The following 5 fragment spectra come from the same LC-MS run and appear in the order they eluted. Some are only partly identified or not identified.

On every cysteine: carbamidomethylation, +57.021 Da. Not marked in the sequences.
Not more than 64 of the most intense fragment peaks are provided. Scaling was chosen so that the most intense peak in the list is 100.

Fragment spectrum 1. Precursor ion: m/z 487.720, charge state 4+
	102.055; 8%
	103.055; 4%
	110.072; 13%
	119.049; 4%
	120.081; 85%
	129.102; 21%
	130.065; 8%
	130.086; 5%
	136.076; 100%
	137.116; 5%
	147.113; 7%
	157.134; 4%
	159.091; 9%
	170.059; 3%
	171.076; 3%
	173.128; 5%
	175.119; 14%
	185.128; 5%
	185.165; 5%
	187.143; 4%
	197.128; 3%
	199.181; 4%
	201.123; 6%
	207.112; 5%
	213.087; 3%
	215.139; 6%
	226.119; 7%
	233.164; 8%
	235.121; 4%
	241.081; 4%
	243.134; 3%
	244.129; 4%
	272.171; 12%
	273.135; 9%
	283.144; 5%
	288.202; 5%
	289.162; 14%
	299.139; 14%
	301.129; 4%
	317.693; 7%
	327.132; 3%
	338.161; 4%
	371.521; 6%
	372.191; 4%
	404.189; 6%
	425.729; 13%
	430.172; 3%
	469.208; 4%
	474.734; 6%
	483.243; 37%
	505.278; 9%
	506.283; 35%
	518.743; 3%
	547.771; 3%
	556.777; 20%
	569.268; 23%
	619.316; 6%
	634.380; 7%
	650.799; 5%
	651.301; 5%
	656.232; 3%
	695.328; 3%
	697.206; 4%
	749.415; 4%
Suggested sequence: NWEEGGYFN(+0.98)TDKPHPR
Confidence in the match: confident
Lower-ranked matches: none
PTMs: deamidation on N9 | Neutral mass: 1946.851 Da
Assigned peaks:
* 102.055 = imm. E
* 110.072 = imm. H
* 120.081 = imm. F
* 136.076 = imm. Y
* 159.091 = imm. W
* 175.119 = y1
* 244.129 = int DK
* 272.171 = y2
* 273.135 = a2
* 301.129 = b2
* 317.693 = y5^2+
* 371.521 = y9^3+
* 425.729 = y7^2+
* 430.172 = b3
* 474.734 = y8-NH3^2+
* 483.243 = y8^2+
* 506.283 = y4
* 547.771 = y9-H2O^2+
* 556.777 = y9^2+
* 634.380 = y5
* 656.232 = b6-NH3
* 695.328 = y12^2+

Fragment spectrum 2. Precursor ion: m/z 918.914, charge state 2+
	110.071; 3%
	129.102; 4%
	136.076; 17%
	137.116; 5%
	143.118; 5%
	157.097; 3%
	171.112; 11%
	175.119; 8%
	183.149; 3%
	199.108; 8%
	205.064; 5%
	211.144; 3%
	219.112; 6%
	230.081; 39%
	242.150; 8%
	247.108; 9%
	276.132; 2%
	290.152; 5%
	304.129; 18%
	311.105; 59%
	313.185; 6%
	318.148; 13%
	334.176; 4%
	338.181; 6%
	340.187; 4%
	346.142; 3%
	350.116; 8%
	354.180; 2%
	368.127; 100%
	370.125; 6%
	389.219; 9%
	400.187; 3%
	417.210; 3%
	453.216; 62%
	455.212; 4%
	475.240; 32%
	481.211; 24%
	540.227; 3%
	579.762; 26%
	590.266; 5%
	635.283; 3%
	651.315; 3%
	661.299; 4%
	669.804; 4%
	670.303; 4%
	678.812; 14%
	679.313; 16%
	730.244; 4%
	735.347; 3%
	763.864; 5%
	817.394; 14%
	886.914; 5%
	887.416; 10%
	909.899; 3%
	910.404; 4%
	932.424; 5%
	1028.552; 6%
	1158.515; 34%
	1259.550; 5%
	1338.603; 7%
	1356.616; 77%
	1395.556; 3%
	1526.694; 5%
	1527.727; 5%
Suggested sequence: YM(+15.99)GLPTPEDNLDHYR
Confidence in the match: confident
Lower-ranked matches: none
PTMs: oxidation on M2 | Neutral mass: 1835.813 Da
Assigned peaks:
* 110.071 = imm. H
* 136.076 = imm. Y
* 143.118 = int GL-CO
* 171.112 = int GL
* 175.119 = y1
* 183.149 = int LP-CO
* 199.108 = int PT
* 205.064 = int M(+15.99)G
* 211.144 = int LP
* 247.108 = b2-CH4SO
* 304.129 = b3-CH4SO
* 311.105 = b2
* 318.148 = int M(+15.99)GL
* 338.181 = y2
* 350.116 = b3-H2O
* 368.127 = b3
* 417.210 = b4-CH4SO
* 453.216 = a4
* 475.240 = y3
* 481.211 = b4
* 540.227 = int PTPED
* 579.762 = y9^2+
* 590.266 = y4
* 651.315 = a6
* 661.299 = b6-H2O
* 669.804 = y11-H2O^2+
* 670.303 = y11-NH3^2+
* 678.812 = y11^2+
* 679.313 = b6
* 735.347 = y12^2+
* 763.864 = y13^2+
* 817.394 = y6
* 886.914 = p-CH4SO^2+
* 887.416 = p-CH4SO^2+ isotope
* 910.404 = p-NH3^2+
* 932.424 = y7
* 1158.515 = y9
* 1338.603 = y11-H2O
* 1356.616 = y11

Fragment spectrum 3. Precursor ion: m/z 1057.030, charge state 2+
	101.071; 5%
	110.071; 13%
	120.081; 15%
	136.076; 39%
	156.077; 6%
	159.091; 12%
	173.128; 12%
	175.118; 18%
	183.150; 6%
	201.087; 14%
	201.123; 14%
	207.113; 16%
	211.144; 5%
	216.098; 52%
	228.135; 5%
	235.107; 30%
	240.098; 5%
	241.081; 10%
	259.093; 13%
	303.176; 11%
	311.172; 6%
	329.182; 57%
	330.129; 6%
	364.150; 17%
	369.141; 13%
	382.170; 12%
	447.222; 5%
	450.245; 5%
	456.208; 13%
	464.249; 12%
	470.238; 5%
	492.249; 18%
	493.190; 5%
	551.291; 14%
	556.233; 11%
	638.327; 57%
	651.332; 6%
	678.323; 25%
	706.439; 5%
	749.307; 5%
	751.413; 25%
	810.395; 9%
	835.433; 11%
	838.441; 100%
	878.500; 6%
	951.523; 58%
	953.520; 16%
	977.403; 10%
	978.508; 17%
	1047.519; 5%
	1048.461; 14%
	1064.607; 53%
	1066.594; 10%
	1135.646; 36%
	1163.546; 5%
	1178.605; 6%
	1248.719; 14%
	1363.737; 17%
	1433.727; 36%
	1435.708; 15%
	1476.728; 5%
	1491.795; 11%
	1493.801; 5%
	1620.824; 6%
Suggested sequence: YAEEQQDLALLSISTFQR via the M+1 peak
Confidence in the match: probable
Lower-ranked matches: none
PTMs: none | Neutral mass: 2112.045 Da (M+1 peak)
Assigned peaks:
* 101.071 = imm. Q
* 120.081 = imm. F
* 136.076 = imm. Y
* 173.128 = int LS-CO
* 175.118 = y1
* 201.087 = int AE
* 201.123 = int LS
* 207.113 = a2
* 235.107 = b2
* 241.081 = int EE-H2O
* 259.093 = int EE
* 303.176 = y2
* 330.129 = int AEE
* 364.150 = b3
* 450.245 = y3
* 493.190 = b4
* 551.291 = y4
* 638.327 = y5
* 749.307 = b6
* 751.413 = y6
* 838.441 = y7
* 951.523 = y8
* 1047.519 = p-H2O^2+
* 1048.461 = b9
* 1064.607 = y9
* 1135.646 = y10
* 1248.719 = y11
* 1363.737 = y12
* 1491.795 = y13

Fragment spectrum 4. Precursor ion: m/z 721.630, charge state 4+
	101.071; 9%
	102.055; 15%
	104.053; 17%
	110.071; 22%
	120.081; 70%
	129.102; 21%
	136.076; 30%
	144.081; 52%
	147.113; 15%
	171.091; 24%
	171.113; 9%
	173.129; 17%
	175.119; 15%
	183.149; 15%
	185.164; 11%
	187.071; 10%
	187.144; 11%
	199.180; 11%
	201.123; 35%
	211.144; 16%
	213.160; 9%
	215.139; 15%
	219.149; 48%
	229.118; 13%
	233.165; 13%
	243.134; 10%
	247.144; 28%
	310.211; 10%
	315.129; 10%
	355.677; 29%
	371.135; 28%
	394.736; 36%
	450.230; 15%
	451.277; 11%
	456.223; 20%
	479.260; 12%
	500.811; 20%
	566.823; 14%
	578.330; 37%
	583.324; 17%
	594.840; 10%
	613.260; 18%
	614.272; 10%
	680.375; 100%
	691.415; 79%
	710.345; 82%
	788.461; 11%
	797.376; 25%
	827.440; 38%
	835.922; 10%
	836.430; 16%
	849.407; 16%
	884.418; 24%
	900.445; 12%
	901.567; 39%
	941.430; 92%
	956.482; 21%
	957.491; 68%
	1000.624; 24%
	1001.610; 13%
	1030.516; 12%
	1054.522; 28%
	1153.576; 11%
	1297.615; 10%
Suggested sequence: LHDLVLPLVMGVQQGEVLGSSPYTSSR via the M+1 peak
Confidence in the match: possible
Lower-ranked matches: LHDLVLPLVMGVQ(+0.98)QGEVLGSSPYTSSR, unlikely; LHDLVLPLVMGVQQ(+0.98)GEVLGSSPYTSSR, unlikely
Neutral mass: 2882.491 Da (M+1 peak)
Assigned peaks, taking the likeliest candidate:
* 101.071 = imm. Q
* 102.055 = imm. E
* 104.053 = imm. M
* 110.071 = imm. H
* 136.076 = imm. Y
* 171.113 = int LG
* 175.119 = y1
* 183.149 = int LP-CO
* 185.164 = int LV-CO
* 187.071 = int GE
* 201.123 = int DL-CO
* 211.144 = int LP
* 213.160 = int LV
* 229.118 = int DL
* 310.211 = int VLP
* 315.129 = int QGE
* 355.677 = y6^2+
* 394.736 = b7^2+
* 450.230 = y4
* 451.277 = b8^2+
* 479.260 = b4
* 500.811 = b9^2+
* 578.330 = b5
* 594.840 = b11^2+
* 691.415 = b6
* 710.345 = y6
* 788.461 = b7
* 797.376 = y7
* 884.418 = y8
* 941.430 = y9
* 1000.624 = b9
* 1054.522 = y10
* 1153.576 = y11

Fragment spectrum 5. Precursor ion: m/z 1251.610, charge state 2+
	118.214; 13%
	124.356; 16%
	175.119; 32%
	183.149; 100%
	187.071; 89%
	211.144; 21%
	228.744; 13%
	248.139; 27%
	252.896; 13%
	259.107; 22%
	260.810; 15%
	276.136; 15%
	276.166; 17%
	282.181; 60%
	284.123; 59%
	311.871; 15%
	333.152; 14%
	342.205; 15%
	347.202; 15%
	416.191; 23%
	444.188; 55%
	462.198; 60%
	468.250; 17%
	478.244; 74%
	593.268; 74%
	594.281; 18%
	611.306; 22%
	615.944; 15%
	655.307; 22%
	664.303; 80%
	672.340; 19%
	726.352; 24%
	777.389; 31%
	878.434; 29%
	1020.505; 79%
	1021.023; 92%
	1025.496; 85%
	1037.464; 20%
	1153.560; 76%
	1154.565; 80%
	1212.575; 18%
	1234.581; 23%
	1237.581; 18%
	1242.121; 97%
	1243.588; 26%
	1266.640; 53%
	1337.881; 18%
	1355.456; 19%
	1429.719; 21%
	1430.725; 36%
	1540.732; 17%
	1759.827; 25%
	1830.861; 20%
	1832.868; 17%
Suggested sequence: QFGEPLASN(+0.98)QYLQFTLADMATR
Confidence in the match: possible
Lower-ranked matches: QFGEPLASNQYLQFTLADMATR via the M+1 peak, unlikely; QFGEPLASNQ(+0.98)YLQFTLADMATR, unlikely
Neutral mass: 2501.205 Da
Assigned peaks, taking the likeliest candidate:
* 175.119 = y1
* 183.149 = int PL-CO
* 187.071 = int GE
* 211.144 = int PL
* 248.139 = a2
* 259.107 = b2-NH3
* 276.136 = b2
* 276.166 = y2
* 282.181 = int PLA
* 284.123 = int GEP
* 333.152 = b3
* 347.202 = y3
* 444.188 = b4-H2O
* 462.198 = b4
* 478.244 = y4
* 593.268 = y5
* 655.307 = b6-NH3
* 664.303 = y6
* 672.340 = b6
* 726.352 = b7-NH3
* 777.389 = y7
* 878.434 = y8
* 1021.023 = y18^2+
* 1025.496 = y9
* 1153.560 = y10
* 1154.565 = y10 isotope
* 1266.640 = y11
* 1429.719 = y12
* 1430.725 = y12 isotope
* 1540.732 = y13-NH3
* 1759.827 = y15
* 1830.861 = y16

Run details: The sample under study is from Homo sapiens. Conditions of this sample: material: prostate tissue, formalin-fixed paraffin-embedded; method: Super-SILAC spike-in standard, SAX fractionation, Q Exactive; extract: whole cell protein extract, FASP digest. Proteins were proteolysed with trypsin. Fragmentation mode: HCD.